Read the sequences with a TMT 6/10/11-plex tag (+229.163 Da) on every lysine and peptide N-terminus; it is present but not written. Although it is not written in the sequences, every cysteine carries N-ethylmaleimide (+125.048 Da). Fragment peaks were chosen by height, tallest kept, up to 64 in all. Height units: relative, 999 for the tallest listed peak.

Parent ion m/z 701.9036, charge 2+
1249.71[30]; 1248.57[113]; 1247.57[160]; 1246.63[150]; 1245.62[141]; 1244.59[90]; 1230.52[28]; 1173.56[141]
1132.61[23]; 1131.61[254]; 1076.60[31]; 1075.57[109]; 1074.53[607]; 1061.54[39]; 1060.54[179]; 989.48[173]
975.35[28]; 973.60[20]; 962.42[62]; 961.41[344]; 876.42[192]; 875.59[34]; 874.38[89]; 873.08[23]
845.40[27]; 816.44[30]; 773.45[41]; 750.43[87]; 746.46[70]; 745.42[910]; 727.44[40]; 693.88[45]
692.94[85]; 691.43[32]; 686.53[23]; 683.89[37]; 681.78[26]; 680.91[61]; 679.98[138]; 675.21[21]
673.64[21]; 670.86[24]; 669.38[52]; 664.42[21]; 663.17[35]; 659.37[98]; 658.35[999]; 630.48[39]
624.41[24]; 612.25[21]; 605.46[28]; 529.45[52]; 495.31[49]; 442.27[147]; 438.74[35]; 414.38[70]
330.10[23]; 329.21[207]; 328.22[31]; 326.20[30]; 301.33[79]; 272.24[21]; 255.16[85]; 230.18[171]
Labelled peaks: y(2) = 272.24 | y(6) = 658.35 | y(7) = 773.45 | y(8) = 874.38 | y(9) = 961.41 | y(10) = 1074.53 | b(1) = 329.21 | b(2) = 442.27 | b(3) = 529.45 | b(4) = 630.48 | b(5) = 745.42 | b(6) = 876.42 | b(7) = 989.48 | b(8) = 1060.54 | b(9) = 1131.61 | y(3)-NH3 = 326.20 | b(4)-H2O = 612.25 | b(5)-H2O = 727.44 | a(1) = 301.33 | parent-H2O++ = 692.94 | y(6) isotope = 659.37 | b(5) isotope = 746.46 | y(9) isotope = 962.42 | b(8) isotope = 1061.54 | y(10) isotope = 1075.57 | b(9) isotope = 1132.61
Likeliest peptide: VLSTDMLAAPR
P(correct): 0.99
Next best: none close
Mods: only the fixed ones
Calculated mass: 1401.7853 Da
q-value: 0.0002
Organism: Mus musculus
Observed mass: 1401.793 Da

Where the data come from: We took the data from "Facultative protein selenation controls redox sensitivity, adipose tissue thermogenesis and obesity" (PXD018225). organism=Mus musculus. Proteolytic enzyme: trypsin. The mass spectrometer used was LTQ Orbitrap Velos, with CID as the fragmentation method. MS2 resolution: low (0.5 m/z tolerance).